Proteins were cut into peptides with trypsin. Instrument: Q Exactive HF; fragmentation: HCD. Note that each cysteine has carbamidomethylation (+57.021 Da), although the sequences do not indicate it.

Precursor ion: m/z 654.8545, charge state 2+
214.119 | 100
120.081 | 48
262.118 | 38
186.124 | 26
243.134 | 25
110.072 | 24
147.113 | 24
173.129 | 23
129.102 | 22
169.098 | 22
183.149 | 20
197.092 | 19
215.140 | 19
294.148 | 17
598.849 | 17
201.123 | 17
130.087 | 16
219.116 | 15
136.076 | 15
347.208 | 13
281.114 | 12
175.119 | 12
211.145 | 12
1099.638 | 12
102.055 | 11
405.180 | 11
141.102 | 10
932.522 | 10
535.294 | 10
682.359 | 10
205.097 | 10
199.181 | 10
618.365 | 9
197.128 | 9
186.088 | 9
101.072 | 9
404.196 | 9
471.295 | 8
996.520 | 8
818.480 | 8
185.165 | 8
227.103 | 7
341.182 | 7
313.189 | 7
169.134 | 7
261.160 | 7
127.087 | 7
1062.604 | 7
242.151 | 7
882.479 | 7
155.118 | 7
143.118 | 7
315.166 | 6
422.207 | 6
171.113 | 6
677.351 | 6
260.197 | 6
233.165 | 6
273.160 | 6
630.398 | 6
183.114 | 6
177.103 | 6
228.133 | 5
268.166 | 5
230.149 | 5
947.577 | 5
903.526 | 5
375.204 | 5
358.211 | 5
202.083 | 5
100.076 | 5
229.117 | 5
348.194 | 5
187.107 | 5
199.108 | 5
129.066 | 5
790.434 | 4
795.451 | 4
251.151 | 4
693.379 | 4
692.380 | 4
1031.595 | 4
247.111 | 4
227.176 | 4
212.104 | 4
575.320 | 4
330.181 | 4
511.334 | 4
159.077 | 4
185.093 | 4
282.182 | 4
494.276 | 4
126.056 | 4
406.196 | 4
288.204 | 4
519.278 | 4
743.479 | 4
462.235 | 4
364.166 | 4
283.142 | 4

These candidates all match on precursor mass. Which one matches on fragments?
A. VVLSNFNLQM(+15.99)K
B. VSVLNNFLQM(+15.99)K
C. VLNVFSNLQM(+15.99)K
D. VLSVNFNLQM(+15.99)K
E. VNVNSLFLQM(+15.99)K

E, VNVNSLFLQM(+15.99)K.

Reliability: 99%
Fragment ions: 101.072: Q immonium, 120.081: F immonium, 129.102: y1-H2O, 130.087: y1-NH3, 147.113: y1, 186.124: a2, 197.092: b2-NH3, 214.119: b2, 230.149: y2-CH4SO, 294.148: y2, 313.189: b3, 315.166: int(NSL), 330.181: int(SLF-H2O), 348.194: int(SLF), 358.211: y3-CH4SO, 404.196: y3-H2O, 405.180: y3-NH3, 422.207: y3, 462.235: int(NSLF), 471.295: y4-CH4SO, 535.294: y4, 618.365: y5-CH4SO, 682.359: y5, 795.451: y6, 818.480: y7-CH4SO, 882.479: y7, 932.522: y8-CH4SO, 996.520: y8, 1031.595: y9-CH4SO
Likely co-fragmented peptide: LPPVLLGTLGSDK, charge 2, m/z 655.39; its peaks: 211.145: b2, 406.196: y4, 519.278: y5, 677.351: y7, 790.434: y8, 1099.638: y11